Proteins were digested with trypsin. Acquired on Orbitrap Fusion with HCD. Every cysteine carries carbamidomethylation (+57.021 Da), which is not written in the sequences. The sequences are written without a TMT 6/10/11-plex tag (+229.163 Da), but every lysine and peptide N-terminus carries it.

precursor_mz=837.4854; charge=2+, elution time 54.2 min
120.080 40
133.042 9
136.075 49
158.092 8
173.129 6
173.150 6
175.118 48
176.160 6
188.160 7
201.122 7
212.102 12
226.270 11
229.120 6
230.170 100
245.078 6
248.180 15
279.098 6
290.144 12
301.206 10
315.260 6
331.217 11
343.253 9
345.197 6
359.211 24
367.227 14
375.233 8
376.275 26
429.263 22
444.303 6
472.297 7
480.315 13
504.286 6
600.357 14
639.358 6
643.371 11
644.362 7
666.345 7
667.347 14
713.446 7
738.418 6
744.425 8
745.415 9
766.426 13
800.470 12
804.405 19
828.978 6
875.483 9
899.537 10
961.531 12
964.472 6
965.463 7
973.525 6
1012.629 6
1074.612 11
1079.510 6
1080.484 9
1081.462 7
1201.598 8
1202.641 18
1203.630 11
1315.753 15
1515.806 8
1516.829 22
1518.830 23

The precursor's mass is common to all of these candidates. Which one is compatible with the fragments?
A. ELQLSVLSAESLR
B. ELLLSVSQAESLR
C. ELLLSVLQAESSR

A, i.e. ELQLSVLSAESLR.

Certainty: high
Ion assignments:
m/z 175.12: y1
m/z 375.23: y3
m/z 961.53: y9
m/z 1074.61: y10
m/z 1315.75: y12
m/z 359.21: b1
m/z 472.30: b2
m/z 600.36: b3
m/z 713.45: b4
m/z 800.47: b5
m/z 899.54: b6
m/z 1012.63: b7
m/z 158.09: y1-NH3
m/z 331.22: a1
m/z 444.30: a2
m/z 828.98: precursor-NH3(2+)
m/z 230.17: tag ion